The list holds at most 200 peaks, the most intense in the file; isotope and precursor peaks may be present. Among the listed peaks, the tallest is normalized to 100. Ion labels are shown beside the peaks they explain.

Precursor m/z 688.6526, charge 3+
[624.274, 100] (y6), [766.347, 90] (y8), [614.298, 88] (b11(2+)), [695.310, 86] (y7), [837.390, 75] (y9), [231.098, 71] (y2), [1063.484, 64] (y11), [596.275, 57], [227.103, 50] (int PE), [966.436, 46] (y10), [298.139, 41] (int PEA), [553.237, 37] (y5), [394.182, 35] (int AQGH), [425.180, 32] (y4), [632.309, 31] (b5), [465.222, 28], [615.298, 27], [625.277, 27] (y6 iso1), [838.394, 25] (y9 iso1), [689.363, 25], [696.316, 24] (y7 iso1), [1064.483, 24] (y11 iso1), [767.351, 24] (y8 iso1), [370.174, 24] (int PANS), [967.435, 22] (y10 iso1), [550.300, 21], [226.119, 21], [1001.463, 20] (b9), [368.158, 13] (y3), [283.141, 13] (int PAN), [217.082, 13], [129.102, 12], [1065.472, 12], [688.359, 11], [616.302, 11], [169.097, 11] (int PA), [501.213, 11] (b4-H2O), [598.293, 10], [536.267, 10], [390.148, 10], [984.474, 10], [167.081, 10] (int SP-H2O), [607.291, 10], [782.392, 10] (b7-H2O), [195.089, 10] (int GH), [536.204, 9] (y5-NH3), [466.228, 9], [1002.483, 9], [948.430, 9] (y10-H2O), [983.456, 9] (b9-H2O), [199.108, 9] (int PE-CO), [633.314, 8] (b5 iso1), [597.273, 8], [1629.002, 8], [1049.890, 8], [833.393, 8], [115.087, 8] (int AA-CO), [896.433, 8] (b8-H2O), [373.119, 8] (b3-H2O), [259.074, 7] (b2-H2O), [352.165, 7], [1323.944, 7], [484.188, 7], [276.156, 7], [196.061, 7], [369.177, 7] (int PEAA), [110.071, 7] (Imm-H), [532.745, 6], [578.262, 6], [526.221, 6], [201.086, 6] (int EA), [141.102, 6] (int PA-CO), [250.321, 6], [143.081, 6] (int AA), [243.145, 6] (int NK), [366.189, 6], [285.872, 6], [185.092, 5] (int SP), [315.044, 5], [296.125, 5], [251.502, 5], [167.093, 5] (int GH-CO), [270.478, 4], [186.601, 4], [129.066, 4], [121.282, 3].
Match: EM(ox)NKLPANSPEAAAAQGHPD (prob. 99%)
Mods: oxidation on M2
Elemental formula: C85H134N26O32S
Calculated monoisotopic mass: 2062.9378 Da
Precursor mass error: -0.9 ppm
Backbone bonds with an ion: 11 of 19
Residues whose order the peaks leave open: E1-L5, P6-S9, P19-D20

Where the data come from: This one is from Homo sapiens. Peptides were fragmented with HCD.